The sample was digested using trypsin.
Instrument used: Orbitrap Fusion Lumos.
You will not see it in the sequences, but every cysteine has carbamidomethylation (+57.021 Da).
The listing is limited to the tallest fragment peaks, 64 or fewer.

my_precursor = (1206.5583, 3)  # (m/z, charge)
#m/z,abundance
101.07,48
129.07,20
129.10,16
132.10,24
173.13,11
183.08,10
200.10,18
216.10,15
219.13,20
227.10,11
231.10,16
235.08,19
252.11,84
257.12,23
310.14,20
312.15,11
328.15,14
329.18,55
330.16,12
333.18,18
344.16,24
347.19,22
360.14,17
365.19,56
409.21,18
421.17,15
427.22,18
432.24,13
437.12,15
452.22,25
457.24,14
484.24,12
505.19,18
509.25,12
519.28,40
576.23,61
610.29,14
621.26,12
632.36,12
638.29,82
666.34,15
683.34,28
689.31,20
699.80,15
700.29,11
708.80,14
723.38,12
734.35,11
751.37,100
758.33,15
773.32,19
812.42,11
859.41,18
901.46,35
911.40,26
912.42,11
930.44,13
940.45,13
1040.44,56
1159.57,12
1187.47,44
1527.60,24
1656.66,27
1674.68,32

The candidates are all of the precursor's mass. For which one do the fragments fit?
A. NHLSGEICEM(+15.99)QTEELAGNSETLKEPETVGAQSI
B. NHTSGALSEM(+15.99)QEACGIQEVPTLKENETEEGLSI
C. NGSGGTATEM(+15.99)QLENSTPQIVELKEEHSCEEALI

Result: A, NHLSGEICEM(+15.99)QTEELAGNSETLKEPETVGAQSI.

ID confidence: 0.99
Labelled peaks: 101.07 is imm(Q), 129.07 is AG internal, 132.10 is y1, 200.10 is AQ internal, 216.10 is QS internal, 219.13 is y2, 227.10 is EP internal, 231.10 is TE internal, 235.08 is b2-NH3, 252.11 is b2, 257.12 is GAQ internal, 310.14 is PET-H2O internal, 328.15 is PET internal, 329.18 is y3-H2O, 330.16 is y3-NH3, 344.16 is GAQS internal, 347.19 is y3, 360.14 is TEE internal, 365.19 is b3, 427.22 is PETV internal, 437.12 is CEM(+15.99) internal, 452.22 is b4, 457.24 is y5-H2O, 484.24 is KEPE internal, 509.25 is b5, 610.29 is a6, 621.26 is b6-NH3, 638.29 is b6, 699.80 is b12-H2O^2, 700.29 is b12-NH3^2, 708.80 is b12^2, 723.38 is a7, 734.35 is b7-NH3, 751.37 is b7, 773.32 is b13^2, 901.46 is y9, 911.40 is b8, 1040.44 is b9, 1187.47 is b10, 1527.60 is b13-H2O, 1656.66 is b14-H2O, 1674.68 is b14